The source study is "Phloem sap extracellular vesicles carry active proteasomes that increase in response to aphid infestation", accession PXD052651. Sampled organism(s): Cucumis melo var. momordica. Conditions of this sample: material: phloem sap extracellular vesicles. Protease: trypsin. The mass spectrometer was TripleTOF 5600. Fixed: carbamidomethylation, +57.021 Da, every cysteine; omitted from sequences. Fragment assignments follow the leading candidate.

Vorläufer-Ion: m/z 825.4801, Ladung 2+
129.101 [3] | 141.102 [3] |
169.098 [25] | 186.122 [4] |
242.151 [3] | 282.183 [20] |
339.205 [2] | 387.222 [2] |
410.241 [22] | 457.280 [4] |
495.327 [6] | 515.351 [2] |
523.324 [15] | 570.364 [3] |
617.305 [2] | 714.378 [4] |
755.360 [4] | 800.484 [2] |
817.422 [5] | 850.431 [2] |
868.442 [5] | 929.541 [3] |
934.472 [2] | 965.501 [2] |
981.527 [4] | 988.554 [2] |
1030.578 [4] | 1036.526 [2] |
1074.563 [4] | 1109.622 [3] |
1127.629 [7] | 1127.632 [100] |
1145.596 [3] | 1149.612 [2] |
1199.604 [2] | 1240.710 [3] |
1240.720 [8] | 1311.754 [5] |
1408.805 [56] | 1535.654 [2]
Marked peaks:
  1127.632 y11
  1408.805 y14
  169.098 internal PA
  410.241 b5
  282.183 internal AIP
  523.324 b6
  1240.720 y12
  495.327 a6
  1311.754 y13
  1030.578 y10
  929.541 y9
  242.151 b3
  1109.622 y11-H2O
  141.102 internal PA-CO
  129.101 y1-H2O
  800.484 y8
  1036.526 b11
  515.351 y5
  339.205 b4
First choice: GAIPALPTEADVAALIK
Confidence: 0.99
Modifications: none | Elemental formula: C75H128N18O23 | Calculated mass: 1648.9400 Da | Matched intensity: 80% | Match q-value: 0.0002 | Protein match: fructokinase (E5676_scaffold266G00960, A0A5D3DLT4) | Location: 312-328 | Order taken from the database: G1-I3, A10-D11, A13-K17